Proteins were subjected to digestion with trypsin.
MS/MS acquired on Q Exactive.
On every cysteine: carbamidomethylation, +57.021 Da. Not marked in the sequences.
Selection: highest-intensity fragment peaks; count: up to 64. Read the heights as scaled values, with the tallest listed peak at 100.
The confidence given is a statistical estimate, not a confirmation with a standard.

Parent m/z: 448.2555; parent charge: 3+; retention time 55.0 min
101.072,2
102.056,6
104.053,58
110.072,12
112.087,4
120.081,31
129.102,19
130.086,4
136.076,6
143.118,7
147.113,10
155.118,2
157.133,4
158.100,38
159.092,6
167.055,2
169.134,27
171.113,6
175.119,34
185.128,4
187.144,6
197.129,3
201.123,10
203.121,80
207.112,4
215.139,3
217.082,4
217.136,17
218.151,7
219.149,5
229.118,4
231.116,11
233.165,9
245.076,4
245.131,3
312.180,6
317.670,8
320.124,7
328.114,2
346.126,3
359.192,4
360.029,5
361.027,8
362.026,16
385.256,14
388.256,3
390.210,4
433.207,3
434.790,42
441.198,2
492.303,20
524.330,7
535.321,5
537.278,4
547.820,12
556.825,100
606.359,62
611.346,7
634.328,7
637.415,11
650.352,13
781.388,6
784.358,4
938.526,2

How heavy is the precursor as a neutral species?
(m/z − 1.00728) × 3 = 1341.745 Da.

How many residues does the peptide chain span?
It has 11 residues.

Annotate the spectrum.
175.119 -> y1 +R | 385.256 -> y3 +PL | 434.790 -> y7 2+ | 492.303 -> y8 2+ +D | 556.825 -> y9 2+ +E | 606.359 -> y10 2+ +V | 231.116 -> b2 +MV | 524.330 -> y4-NH3 | 637.415 -> y5-NH3 | 547.820 -> y9-H2O 2+ | 203.121 -> a2 | 187.144 -> int TL-CO | 197.129 -> int TL-H2O | 201.123 -> int VE-CO | 215.139 -> int TL | 217.082 -> int DT | 229.118 -> int VE | 245.076 -> int ED | 328.114 -> int EDT-H2O | 346.126 -> int EDT | 102.056 -> immonium E | 104.053 -> immonium M | 112.087 -> immonium R-NH3

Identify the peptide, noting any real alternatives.
MVEDTLLRPLR 99%

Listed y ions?
y1, y3, y7, y8, y9 and y10.